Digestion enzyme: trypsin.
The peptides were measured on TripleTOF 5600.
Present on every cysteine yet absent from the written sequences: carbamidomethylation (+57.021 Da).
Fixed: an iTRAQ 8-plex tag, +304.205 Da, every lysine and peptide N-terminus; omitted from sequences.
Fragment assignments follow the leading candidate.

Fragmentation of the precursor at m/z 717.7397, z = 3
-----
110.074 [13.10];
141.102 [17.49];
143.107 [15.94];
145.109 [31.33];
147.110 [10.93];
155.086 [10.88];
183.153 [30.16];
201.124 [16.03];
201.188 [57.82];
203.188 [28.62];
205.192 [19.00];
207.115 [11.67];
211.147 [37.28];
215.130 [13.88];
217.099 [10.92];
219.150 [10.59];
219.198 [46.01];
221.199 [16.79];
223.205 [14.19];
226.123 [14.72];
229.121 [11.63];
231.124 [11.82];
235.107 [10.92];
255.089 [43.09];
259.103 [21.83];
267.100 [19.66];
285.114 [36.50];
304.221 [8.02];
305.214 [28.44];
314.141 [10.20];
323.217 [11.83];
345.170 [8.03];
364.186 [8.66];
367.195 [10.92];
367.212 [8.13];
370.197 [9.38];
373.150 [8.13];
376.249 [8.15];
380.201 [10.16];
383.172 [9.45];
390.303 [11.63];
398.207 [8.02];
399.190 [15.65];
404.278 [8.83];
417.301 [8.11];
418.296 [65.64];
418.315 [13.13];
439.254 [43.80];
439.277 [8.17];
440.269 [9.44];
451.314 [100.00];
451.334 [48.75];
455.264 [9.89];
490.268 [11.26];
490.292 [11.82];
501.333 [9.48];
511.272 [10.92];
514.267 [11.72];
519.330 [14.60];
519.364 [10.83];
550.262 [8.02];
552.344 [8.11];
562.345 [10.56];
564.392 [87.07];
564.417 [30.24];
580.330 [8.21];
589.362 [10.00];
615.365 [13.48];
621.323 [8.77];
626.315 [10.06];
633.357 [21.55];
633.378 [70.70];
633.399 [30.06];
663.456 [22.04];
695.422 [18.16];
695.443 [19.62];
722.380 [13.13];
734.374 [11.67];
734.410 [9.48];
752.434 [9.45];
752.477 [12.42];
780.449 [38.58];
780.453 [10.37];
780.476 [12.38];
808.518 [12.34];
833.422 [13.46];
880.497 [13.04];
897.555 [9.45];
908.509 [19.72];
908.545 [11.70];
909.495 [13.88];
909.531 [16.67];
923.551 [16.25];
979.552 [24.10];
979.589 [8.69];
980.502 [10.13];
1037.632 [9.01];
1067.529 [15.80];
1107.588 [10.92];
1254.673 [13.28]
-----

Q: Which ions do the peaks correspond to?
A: 451.314 (y1), 564.392 (y2), 663.456 (y3), 897.555 (y5), 418.296 (b1), 633.378 (b3), 780.453 (b4), 908.509 (b5), 979.552 (b6), 1107.588 (b7), 1254.673 (b8), 501.333 (b2-H2O), 615.365 (b3-H2O), 390.303 (a1)

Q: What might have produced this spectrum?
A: LTNFQAQFSFVIK (confident, 99%)

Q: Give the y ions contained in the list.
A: y1, y2, y3 and y5.

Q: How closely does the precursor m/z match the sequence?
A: The theoretical value, m/z 717.7523, yields a relative error of -17.5 ppm.

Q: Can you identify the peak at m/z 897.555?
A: What appears at m/z 897.555 is y5, namely the last 5 residues (SFVIK), charge 1+.

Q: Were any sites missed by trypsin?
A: Zero.